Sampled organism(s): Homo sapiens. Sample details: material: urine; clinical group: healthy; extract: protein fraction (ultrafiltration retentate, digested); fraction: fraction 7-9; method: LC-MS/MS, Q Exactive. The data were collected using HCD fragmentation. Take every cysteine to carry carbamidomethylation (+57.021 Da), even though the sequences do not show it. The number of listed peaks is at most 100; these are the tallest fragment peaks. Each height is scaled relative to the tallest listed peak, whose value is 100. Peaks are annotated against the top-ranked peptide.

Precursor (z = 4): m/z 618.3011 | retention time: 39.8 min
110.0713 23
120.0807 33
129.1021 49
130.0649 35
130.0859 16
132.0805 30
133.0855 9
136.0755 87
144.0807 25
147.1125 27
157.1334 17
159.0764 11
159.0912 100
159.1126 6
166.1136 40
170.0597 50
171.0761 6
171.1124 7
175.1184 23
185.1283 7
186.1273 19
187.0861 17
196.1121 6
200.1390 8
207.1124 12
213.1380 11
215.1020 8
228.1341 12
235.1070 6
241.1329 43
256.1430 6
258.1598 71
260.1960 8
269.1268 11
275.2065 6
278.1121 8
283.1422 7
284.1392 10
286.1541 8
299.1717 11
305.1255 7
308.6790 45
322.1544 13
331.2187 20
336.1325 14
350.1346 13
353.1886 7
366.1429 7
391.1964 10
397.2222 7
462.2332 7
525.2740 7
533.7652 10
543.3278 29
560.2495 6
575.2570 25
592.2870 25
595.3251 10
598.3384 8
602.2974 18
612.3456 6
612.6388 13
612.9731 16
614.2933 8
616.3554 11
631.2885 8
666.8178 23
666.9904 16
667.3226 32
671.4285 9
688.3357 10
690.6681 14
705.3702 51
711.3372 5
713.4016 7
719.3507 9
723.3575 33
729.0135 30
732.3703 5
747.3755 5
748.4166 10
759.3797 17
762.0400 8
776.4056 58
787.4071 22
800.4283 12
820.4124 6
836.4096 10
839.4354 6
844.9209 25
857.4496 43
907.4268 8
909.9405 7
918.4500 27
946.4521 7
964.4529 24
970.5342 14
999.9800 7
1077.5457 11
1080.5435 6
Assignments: 159.0912: Imm-W; 136.0755: Imm-Y; 258.1598: a2+; 308.6790: y5++; 166.1136: y2++; 723.3575: y12++; 120.0807: Imm-F; 667.3226: y16+++ 13C; 729.0135: y18+++; 918.4500: y15++; 844.9209: y14++; 666.8178: y11++; 175.1184: y1+; 110.0713: Imm-H; 787.4071: y13++; 331.2187: y2+; 602.2974: y10++; 666.9904: y16+++; 612.9731: y15+++ 13C; 690.6681: y17+++; 612.6388: y15+++; 350.1346: internal DAY; 207.1124: internal AY-CO; 616.3554: y5+; 533.7652: y9++; 836.4096: y14-NH3++; 391.1964: internal FDK; 762.0400: y19+++; 215.1020: internal VD; 286.1541: b2+; 598.3384: y5-H2O+; 171.1124: internal GL; 999.9800: y16++; 525.2740: y13+++; 909.9405: y15-NH3++; 235.1070: internal AY
ID: WVDAYFDKIEHSTFDGLDRR (99%)
Elemental formula: C112H160N30O34 | Precursor error: +1.6 ppm | Matched intensity: 46% | Source protein: Low-density lipoprotein receptor-related protein 2 (LRP2, P98164) | Location: 886-905 | Species: Homo sapiens | Residues whose order the peaks leave open: S12-D15, G16-D18